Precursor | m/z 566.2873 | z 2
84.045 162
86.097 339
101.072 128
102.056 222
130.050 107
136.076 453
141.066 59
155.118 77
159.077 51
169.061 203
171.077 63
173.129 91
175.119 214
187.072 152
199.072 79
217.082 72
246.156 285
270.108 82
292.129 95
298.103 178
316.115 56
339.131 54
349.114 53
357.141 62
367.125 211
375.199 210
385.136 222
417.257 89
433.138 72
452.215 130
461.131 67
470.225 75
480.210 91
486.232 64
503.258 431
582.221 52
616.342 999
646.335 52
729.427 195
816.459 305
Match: EGESILQEAR (99%)
Modifications: none
Mass error: +2.9 ppm
Share of listed intensity explained: 69%
Source protein: ATP synthase subunit b (atpF, D8DW39)
Neutral mass: 1130.560 Da
Ions assigned: Imm-E-H2O = 84.045 | Imm-L/I = 86.097 | Imm-Q = 101.072 | a1 = 102.056 | a2 = 159.077 | b2-H2O = 169.061 | y1 = 175.119 | b2 = 187.072 | int(ES-H2O) = 199.072 | int(ES) = 217.082 | y2 = 246.156 | b3-H2O = 298.103 | b3 = 316.115 | y3 = 375.199 | b4-H2O = 385.136 | y4-NH3 = 486.232 | y4 = 503.258 | y5 = 616.342 | y6 = 729.427 | y7 = 816.459

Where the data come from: Origin (species): Segatella baroniae B14. Protein extraction, SDS-PAGE, in-gel tryptic digest, STAGE tips; nano-LC (C18, 110 min gradient) on Q Exactive HF-X, label-free quantification with MaxQuant. Cleaved with trypsin. The data were collected using HCD fragmentation.